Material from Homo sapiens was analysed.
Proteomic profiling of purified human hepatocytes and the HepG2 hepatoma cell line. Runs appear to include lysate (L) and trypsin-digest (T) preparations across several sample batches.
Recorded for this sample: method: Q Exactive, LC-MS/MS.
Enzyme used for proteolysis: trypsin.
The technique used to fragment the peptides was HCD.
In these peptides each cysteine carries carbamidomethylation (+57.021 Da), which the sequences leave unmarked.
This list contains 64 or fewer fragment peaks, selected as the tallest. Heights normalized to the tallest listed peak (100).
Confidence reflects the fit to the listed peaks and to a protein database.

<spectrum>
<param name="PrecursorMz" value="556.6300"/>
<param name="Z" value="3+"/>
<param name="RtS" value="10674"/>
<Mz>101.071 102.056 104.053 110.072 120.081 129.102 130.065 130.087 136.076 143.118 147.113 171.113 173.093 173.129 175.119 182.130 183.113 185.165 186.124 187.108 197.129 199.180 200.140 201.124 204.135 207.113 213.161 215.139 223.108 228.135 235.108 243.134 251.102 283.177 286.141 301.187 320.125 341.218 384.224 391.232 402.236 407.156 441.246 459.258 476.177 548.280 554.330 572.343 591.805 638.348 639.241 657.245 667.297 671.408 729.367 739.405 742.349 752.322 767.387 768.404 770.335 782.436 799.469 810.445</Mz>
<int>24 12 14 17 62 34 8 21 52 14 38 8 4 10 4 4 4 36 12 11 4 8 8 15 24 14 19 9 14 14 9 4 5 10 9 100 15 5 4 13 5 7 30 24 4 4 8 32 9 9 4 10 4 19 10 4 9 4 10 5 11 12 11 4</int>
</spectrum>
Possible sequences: {"YSSFGDLVQVLGTPGK": 0.99}
Mods: none | Elemental formula: C76H118N18O24 | Protein match: NHL repeat-containing protein 3 (NHLRC3, Q5JS37) | Location: 138-153 | Organism: Homo sapiens
Fragment matches:
147.113: y1
204.135: y2
301.187: y3
402.236: y4
459.258: y5
572.343: y6
671.408: y7
799.469: y8
251.102: b2
657.245: b6
770.335: b7
129.102: y1-H2O
130.087: y1-NH3
186.124: y2-H2O
187.108: y2-NH3
283.177: y3-H2O
384.224: y4-H2O
441.246: y5-H2O
554.330: y6-H2O
782.436: y8-NH3
391.232: y8-H2O++
320.125: b3-H2O
639.241: b6-H2O
752.322: b7-H2O
223.108: a2
143.118: int LG-CO
171.113: int LG
185.165: int LV-CO
200.140: int VQ-CO
207.113: int SF-CO
213.161: int LV
228.135: int VQ
235.108: int SF
286.141: int GDL
341.218: int LVQ
407.156: int SFGD
101.071: immonium Q
120.081: immonium F
136.076: immonium Y